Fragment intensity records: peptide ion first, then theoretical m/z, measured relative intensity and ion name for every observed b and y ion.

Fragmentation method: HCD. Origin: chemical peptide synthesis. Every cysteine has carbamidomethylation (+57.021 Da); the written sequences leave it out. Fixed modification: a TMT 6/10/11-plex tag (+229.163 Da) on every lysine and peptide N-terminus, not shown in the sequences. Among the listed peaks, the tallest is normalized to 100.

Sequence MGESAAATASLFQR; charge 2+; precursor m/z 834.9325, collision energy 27
175.119:91 [y1+]
303.178:14 [y2+]
361.211:100 [b1+]
418.232:24 [b2+]
450.246:14 [y3+]
547.275:98 [b3+]
563.330:10 [y4+]
634.307:34 [b4+]
650.362:16 [y5+]
705.344:38 [b5+]
721.399:14 [y6+]
776.381:45 [b6+]
822.447:23 [y7+]
847.418:39 [b7+]
893.484:31 [y8+]
948.466:17 [b8+]
964.521:22 [y9+]
1019.503:14 [b9+]
1035.558:15 [y10+]
1106.535:14 [b10+]
1122.590:39 [y11+]
1219.619:11 [b11+]
1251.633:6 [y12+]
1308.654:37 [y13+]
1494.746:10 [b13+]

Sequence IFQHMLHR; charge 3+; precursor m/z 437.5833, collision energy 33
156.593:1 [y2++]
175.119:54 [y1+]
213.135:1 [y3++]
278.655:3 [y4++]
312.178:21 [y2+]
343.254:33 [b1+]
347.184:23 [y5++]
378.224:46 [b4++]
425.262:72 [y3+]
443.744:9 [b5++]
484.748:4 [y7++]
490.323:46 [b2+]
500.286:1 [b6++]
556.302:85 [y4+]
618.381:100 [b3+]
693.361:21 [y5+]
755.440:10 [b4+]
821.420:1 [y6+]
886.481:3 [b5+]
968.488:1 [y7+]
999.565:3 [b6+]

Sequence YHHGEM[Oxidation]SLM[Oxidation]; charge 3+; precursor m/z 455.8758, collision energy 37
166.053:79 [y1+]
265.650:2 [b2++]
279.137:2 [y2+]
334.179:27 [b3++]
362.690:45 [b4++]
393.234:34 [b1+]
427.211:87 [b5++]
500.729:38 [b6++]
530.292:100 [b2+]
544.245:8 [b7++]
667.351:23 [b3+]
724.373:6 [b4+]
853.415:7 [b5+]